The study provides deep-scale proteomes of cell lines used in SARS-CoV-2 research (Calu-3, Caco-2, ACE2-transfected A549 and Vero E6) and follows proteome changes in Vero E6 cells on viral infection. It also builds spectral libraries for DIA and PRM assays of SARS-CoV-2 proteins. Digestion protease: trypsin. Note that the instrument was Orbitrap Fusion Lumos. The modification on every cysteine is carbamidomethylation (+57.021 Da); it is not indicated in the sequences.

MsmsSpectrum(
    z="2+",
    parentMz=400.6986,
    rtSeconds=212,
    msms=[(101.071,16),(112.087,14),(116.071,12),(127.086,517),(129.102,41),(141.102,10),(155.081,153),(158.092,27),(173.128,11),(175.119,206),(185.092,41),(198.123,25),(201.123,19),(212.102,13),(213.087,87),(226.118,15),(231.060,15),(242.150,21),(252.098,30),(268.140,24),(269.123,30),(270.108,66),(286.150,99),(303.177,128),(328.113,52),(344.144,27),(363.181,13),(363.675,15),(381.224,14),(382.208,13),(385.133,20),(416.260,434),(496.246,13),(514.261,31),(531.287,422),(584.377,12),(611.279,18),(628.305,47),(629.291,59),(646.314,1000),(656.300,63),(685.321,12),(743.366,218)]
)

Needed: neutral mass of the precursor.
799.383 Da, from (m/z − 1.00728) × 2.

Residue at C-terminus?
Arginine, i.e. R.

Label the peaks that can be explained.
175.12 [y1], 303.18 [y2], 416.26 [y3], 531.29 [y4], 646.31 [y5], 743.37 [y6], 155.08 [b2], 270.11 [b3], 385.13 [b4], 158.09 [y1-NH3], 286.15 [y2-NH3], 514.26 [y4-NH3], 628.31 [y5-H2O], 629.29 [y5-NH3], 363.18 [y6-H2O++], 363.68 [y6-NH3++], 252.10 [b3-H2O], 127.09 [a2], 185.09 [int PD-CO], 213.09 [int PD], 231.06 [int DD], 242.15 [int LQ], 328.11 [int PDD], 344.14 [int DDL], 101.07 [imm(Q)], 112.09 [imm(R-NH3)]

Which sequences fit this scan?
* GPDDLQR, firm